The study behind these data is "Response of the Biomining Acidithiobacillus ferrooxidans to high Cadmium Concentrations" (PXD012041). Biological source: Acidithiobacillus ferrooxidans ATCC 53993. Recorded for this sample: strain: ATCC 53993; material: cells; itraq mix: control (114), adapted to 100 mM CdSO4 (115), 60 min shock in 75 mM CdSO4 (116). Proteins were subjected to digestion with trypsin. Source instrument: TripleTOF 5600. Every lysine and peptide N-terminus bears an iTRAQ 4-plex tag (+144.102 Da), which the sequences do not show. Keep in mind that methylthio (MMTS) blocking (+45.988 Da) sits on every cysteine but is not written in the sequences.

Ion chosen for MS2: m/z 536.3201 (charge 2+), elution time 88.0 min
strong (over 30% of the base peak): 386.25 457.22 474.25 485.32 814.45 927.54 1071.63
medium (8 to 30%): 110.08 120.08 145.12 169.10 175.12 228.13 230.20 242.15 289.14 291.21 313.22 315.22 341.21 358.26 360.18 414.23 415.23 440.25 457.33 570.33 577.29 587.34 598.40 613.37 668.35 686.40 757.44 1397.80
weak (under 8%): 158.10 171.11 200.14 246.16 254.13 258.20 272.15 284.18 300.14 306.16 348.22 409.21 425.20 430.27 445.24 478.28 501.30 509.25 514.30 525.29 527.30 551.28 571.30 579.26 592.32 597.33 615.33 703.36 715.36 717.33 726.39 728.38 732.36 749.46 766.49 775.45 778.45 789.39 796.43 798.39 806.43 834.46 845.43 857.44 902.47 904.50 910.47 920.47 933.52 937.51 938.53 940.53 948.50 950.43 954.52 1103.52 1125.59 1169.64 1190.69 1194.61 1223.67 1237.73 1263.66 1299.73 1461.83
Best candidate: IGAVLPAMR
Reliability: 99%
PTMs: only the fixed ones
Formula: C45[13C]3H86N13[15N]O11S
Calculated mass: 1070.6392 Da
Precursor error: -12.7 ppm
Share of listed intensity explained: 40%
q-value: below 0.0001
Organism: Acidithiobacillus ferrooxidans
Marked peaks:
* 228.13 = GAV internal
* 230.20 = a1
* 289.14 = y2-NH3
* 300.14 = PAM internal
* 306.16 = y2
* 315.22 = b2
* 358.26 = a3
* 360.18 = y3-NH3
* 386.25 = b3
* 457.22 = y4-NH3
* 474.25 = y4
* 485.32 = b4
* 587.34 = y5
* 598.40 = b5
* 686.40 = y6
* 757.44 = y7
* 766.49 = b7
* 814.45 = y8